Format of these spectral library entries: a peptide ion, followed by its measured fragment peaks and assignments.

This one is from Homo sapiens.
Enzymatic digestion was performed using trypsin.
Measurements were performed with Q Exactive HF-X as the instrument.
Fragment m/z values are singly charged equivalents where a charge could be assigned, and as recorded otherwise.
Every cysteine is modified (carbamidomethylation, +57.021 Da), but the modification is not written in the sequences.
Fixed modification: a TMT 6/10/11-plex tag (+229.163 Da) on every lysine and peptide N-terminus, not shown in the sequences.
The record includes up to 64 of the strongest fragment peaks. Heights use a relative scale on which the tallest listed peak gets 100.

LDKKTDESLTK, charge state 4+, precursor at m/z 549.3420
```text
  (110.072;8)
  (136.076;5)
  (155.126;3)
  (156.124;4)
  (173.150;6)
  (175.120;9)
  (176.160;4)
  (186.154;3)
  (188.160;3)
  (198.077;3)
  (214.367;3)
  (230.171;58) = cleaved tag
  (248.181;3)
  (301.245;8)
  (315.260;4) = a1
  (329.239;11)
  (343.255;6) = b1
  (374.216;6)
  (376.277;14) = y1
  (430.288;9) = a2
  (456.340;4)
  (458.283;6) = b2
  (473.330;18)
  (477.325;9) = y2
  (543.372;8)
  (556.367;14)
  (626.410;7)
  (643.318;3)
  (669.452;4)
  (677.442;5) = y4
  (770.500;10)
  (806.485;10) = y5
  (941.546;3)
  (941.605;8)
  (943.066;5)
  (943.616;5)
  (944.618;5)
  (1098.733;100)
  (1230.748;5)
  (1233.755;15)
  (1388.876;33) = b6
  (1489.802;3)
  (1517.919;8) = b7
  (1562.922;3)
  (1576.956;5) = a8
  (1580.956;5)
  (1604.953;5) = b8
  (1647.925;13)
  (1690.039;5)
  (1719.040;3)
  (1737.080;4) = y9
  (1738.129;3)
  (1809.067;3)
  (1837.097;3)
  (1862.082;5)
  (1868.100;4)
  (1880.098;9)
  (1886.113;8)
  (1965.189;5)
  (2020.213;11)
  (2037.228;29)
  (2039.234;56)
  (2177.335;3)
  (2194.347;76) = parent
```
P(correct): 0.99

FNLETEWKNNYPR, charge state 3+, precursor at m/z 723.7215
```text
  (101.071;11)
  (102.055;15) = E immonium
  (110.072;61)
  (112.087;6) = R-NH3 immonium
  (115.087;4)
  (120.081;21) = F immonium
  (136.076;40) = Y immonium
  (155.126;5)
  (156.124;6)
  (158.093;6) = y1-NH3
  (158.137;3)
  (159.092;10) = W immonium
  (173.150;7)
  (175.120;24) = y1
  (175.157;4)
  (176.160;5)
  (183.114;5)
  (185.165;3)
  (186.153;5)
  (188.160;7)
  (197.129;3)
  (201.124;6)
  (213.088;5)
  (230.171;100) = cleaved tag
  (231.098;11)
  (232.141;18)
  (241.083;5)
  (248.182;13)
  (255.146;12) = y2-NH3
  (259.094;8)
  (272.173;15) = y2
  (288.204;14)
  (313.245;4)
  (315.261;4)
  (330.271;4)
  (343.256;11)
  (349.245;5) = a1
  (376.277;10)
  (377.240;7) = b1
  (386.262;6)
  (456.340;9)
  (491.283;9) = b2
  (539.377;4)
  (557.388;7)
  (604.369;5) = b3
  (628.317;4)
  (685.447;5)
  (686.450;8)
  (733.412;6) = b4
  (955.545;9)
  (963.503;6) = b6
  (1206.662;7) = y7
  (1436.757;6) = y9
  (1621.892;5)
  (1693.935;4)
  (1697.897;6)
  (1734.929;8) = b10
  (1812.922;4)
  (1821.997;6)
  (1869.999;5)
  (1995.011;6)
  (2013.037;35)
  (2153.142;4)
  (2170.161;46)
```
P(correct): 0.99